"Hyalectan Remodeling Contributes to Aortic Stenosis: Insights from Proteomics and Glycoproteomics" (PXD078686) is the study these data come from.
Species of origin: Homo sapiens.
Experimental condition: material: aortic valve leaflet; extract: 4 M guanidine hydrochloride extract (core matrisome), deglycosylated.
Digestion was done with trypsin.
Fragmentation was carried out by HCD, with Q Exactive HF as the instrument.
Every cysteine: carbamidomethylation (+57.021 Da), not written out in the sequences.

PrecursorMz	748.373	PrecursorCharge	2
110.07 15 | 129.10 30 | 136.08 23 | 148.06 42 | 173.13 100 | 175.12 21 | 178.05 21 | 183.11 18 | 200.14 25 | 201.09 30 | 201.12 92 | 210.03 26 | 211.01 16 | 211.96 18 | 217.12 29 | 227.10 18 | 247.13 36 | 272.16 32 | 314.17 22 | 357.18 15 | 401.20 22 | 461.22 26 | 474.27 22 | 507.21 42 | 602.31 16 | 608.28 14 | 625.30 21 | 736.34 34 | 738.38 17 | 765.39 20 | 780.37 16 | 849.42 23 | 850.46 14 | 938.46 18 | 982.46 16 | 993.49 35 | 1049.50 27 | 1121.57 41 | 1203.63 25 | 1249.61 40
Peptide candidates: {"SLAELGGHLDQQVE": "almost certain, 99%"}
Chemical formula: C63H102N18O24; Calculated monoisotopic mass: 1494.7314 Da; Cleavages seen: 9 of 13; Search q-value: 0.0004; Protein match: Apolipoprotein A-IV (APOA4, P06727); Organism: Homo sapiens; Peptide ends: one end was not made by the enzyme
Fragment matches: y1 at 148.06; y2 at 247.13; y9 at 982.46; b2 at 201.12; b3 at 272.16; b4 at 401.20; b8 at 765.39; b10 at 993.49; b11 at 1121.57; b12 at 1249.61; b12++ at 625.30; y3-H2O at 357.18; b2-H2O at 183.11; a2 at 173.13; AE internal at 201.09; LAE internal at 314.17; Imm-H at 110.07